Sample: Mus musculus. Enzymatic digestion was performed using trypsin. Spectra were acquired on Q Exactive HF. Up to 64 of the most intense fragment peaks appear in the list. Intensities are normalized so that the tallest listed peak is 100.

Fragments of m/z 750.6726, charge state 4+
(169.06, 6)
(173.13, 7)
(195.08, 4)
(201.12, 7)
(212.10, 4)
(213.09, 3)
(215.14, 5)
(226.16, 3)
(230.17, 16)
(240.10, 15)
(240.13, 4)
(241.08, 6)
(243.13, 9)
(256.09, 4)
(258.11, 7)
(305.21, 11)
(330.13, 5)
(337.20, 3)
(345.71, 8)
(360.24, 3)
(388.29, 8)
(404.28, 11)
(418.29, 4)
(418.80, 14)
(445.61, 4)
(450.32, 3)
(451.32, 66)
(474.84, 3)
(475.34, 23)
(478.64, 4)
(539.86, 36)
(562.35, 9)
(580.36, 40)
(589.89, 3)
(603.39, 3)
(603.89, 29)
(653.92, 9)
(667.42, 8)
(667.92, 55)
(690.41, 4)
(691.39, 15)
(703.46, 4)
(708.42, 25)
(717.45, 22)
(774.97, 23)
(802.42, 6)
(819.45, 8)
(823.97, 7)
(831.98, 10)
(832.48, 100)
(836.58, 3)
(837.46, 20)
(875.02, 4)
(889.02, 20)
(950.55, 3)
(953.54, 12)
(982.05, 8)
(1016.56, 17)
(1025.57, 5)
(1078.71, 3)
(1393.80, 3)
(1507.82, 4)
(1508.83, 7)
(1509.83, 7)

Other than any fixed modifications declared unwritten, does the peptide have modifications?
Modified: yes (a TMTpro tag on the N-terminus, a TMTpro tag on K2 and a TMTpro tag on K18).

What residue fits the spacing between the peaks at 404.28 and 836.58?
gap=432.30; residue=lysine (K) with a TMTpro tag; residue mass=432.30

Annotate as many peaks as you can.
832.48 b9++, 451.32 y1, 667.92 b6++, 580.36 y2, 539.86 b4++, 603.89 b5++, 708.42 y3, 475.34 b3++, 774.97 b8++, 717.45 b7++, 837.46 y4, 889.02 b10++, 1016.56 b13-H2O++, 691.39 y3-NH3, 240.10 internal EQ-H2O, 418.80 b2++, 953.54 b11++, 305.21 intact tag, 404.28 b1, 243.13 internal LE, 562.35 y2-H2O, 982.05 b12++, 819.45 y4-H2O, 345.71 y3-H2O++, 258.11 internal EQ, 823.97 b9-NH3++, 201.12 internal SL, 173.13 internal SL-CO, 330.13 internal VDD, 215.14 internal LE-CO, 1025.57 b13++, 690.41 y3-H2O, 1078.71 b4, 836.58 b2, 226.16 y1++, 950.55 y5

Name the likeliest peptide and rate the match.
(+304.21)-VK(+304.21)LEQQVDDLEGSLEQEK(+304.21)
Match confidence: 99%

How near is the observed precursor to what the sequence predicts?
Theoretical m/z 750.6734; mass error -1.0 ppm.

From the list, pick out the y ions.
y1, y2, y3, y4 and y5.

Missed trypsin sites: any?
1: after K2.

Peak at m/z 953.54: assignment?
The ion b11++ accounts for m/z 953.54: the first 11 residues (VKLEQQVDDLE), charge 2+.